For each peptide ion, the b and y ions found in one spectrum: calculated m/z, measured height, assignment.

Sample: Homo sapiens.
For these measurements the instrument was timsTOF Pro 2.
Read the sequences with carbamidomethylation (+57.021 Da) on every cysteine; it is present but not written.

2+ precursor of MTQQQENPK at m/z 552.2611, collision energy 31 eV
```
244.166 / 7612 y2+;
358.208 / 9888 y3+;
487.251 / 4431 y4+;
489.213 / 5566 b4+;
615.310 / 10000 y5+;
617.271 / 7954 b5+;
743.368 / 7954 y6+;
860.357 / 5229 b7+;
871.427 / 2727 y7+;
957.409 / 8184 b8+;
972.474 / 5112 y8+
```

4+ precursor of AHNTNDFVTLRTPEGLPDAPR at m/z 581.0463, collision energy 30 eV
```
209.103 / 2803 b2+;
278.148 / 6309 y5++;
323.146 / 2756 b3+;
343.209 / 6963 y3+;
424.194 / 3225 b4+;
458.236 / 10000 y4+;
538.237 / 6963 b5+;
555.289 / 8223 y5+;
557.270 / 3972 b10++;
635.320 / 6167 b11++;
653.264 / 8457 b6+;
661.365 / 4766 y12++;
668.373 / 3784 y6+;
685.844 / 4065 b12++;
711.889 / 6450 y13++;
725.394 / 2664 y7+;
734.371 / 4207 b13++;
761.423 / 3225 y14++;
800.332 / 5605 b7+;
827.403 / 4253 b15++;
834.957 / 3645 y15++;
883.945 / 2290 b16++;
892.471 / 4111 y16++;
899.401 / 2290 b8+;
951.489 / 2617 y9+;
1000.448 / 5278 b9+;
1113.532 / 1262 b10+
```

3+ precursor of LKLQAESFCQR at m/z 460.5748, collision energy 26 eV
```
242.186 / 352 b2+;
303.178 / 1187 y2+;
349.158 / 2654 y5++;
355.270 / 779 b3+;
385.724 / 2374 b7++;
463.208 / 10000 y3+;
483.329 / 983 b4+;
554.366 / 965 b5+;
569.769 / 1169 y9++;
610.277 / 5156 y4+;
633.817 / 1763 y10++;
683.409 / 1076 b6+;
697.309 / 9683 y5+;
770.441 / 1151 b7+;
826.351 / 612 y6+;
897.388 / 1967 y7+;
917.509 / 1335 b8+;
1025.447 / 1818 y8+;
1138.531 / 705 y9+
```

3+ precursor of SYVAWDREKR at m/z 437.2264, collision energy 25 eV
```
251.103 / 2405 b2+;
294.682 / 2563 y4++;
303.214 / 1962 y2+;
352.196 / 2754 y5++;
445.236 / 4683 y6++;
480.754 / 7910 y7++;
530.288 / 10000 y8++;
611.820 / 2532 y9++;
703.385 / 3069 y5+
```

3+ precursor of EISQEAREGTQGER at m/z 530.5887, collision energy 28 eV
```
243.134 / 373 b2+;
245.124 / 53 y4++;
361.183 / 533 y3+;
388.680 / 463 y7++;
458.225 / 490 b4+;
466.731 / 575 y8++;
489.242 / 303 y4+;
502.249 / 1587 y9++;
551.262 / 373 b10++;
566.771 / 4351 y10++;
590.289 / 218 y5+;
630.800 / 1501 y11++;
647.311 / 1086 y6+;
674.316 / 10000 y12++;
730.858 / 804 y13++;
776.353 / 1193 y7+;
932.454 / 208 y8+;
1000.469 / 176 b9+
```

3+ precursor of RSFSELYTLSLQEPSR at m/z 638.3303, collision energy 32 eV
```
262.151 / 2406 y2+;
359.204 / 5112 y3+;
365.198 / 3647 y6++;
465.256 / 3384 y8++;
478.241 / 1616 b4+;
488.246 / 4172 y4+;
492.743 / 2294 b8++;
549.285 / 3083 b9++;
592.801 / 4285 b10++;
607.283 / 7671 b5+;
616.305 / 7856 y5+;
720.367 / 3572 b6+;
729.389 / 1804 y6+;
816.421 / 10000 y7+;
883.431 / 1354 b7+;
929.505 / 5376 y8+;
984.479 / 2520 b8+;
1030.553 / 677 y9+;
1097.563 / 1954 b9+;
1184.595 / 1992 b10+;
1193.616 / 3083 y10+
```

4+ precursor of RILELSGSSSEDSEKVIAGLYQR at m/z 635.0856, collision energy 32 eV
```
383.277 / 4033 b3+;
428.748 / 756 b8++;
466.241 / 5713 y3+;
472.264 / 1471 b9++;
512.319 / 10000 b4+;
579.325 / 2311 y4+;
588.840 / 2522 y10++;
625.403 / 7607 b5+;
636.346 / 4873 y5+;
681.331 / 3909 b13++;
689.870 / 3276 y12++;
707.383 / 4917 y6+;
712.435 / 1512 b6+;
754.391 / 1891 y13++;
769.457 / 3992 b7+;
797.907 / 3486 y14++;
809.900 / 2815 b15++;
820.468 / 5337 y7+;
841.423 / 1681 y15++;
856.489 / 1135 b8+;
859.434 / 3320 b16++;
884.939 / 2815 y16++;
913.450 / 2815 y17++;
915.976 / 3950 b17++;
919.536 / 1597 y8+;
943.521 / 2646 b9+;
956.966 / 1638 y18++;
1030.553 / 924 b10+;
1047.631 / 420 y9+;
1176.674 / 2898 y10+
```

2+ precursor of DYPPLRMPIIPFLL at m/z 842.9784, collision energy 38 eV
```
279.098 / 5342 b2+;
489.307 / 10000 y4+;
602.391 / 4854 y5+;
873.429 / 5146 b7+;
1083.566 / 9224 b9+;
1196.650 / 9028 b10+;
1309.807 / 3979 y11+
```

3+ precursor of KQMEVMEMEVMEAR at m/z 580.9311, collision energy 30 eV
```
246.156 / 2131 y2+;
257.161 / 3230 b2+;
303.157 / 3354 y5++;
375.199 / 9595 y3+;
388.201 / 1317 b3+;
438.701 / 3259 b7++;
504.222 / 3635 b8++;
506.239 / 8403 y4+;
517.244 / 3386 b4+;
605.308 / 10000 y5+;
616.312 / 4075 b5+;
734.350 / 10000 y6+;
747.353 / 2727 b6+;
748.319 / 2319 b12++;
865.391 / 5234 y7+;
876.395 / 3040 b7+;
994.433 / 3667 y8+;
1007.436 / 2225 b8+;
1125.474 / 2727 y9+;
1136.479 / 1348 b9+;
1235.547 / 909 b10+
```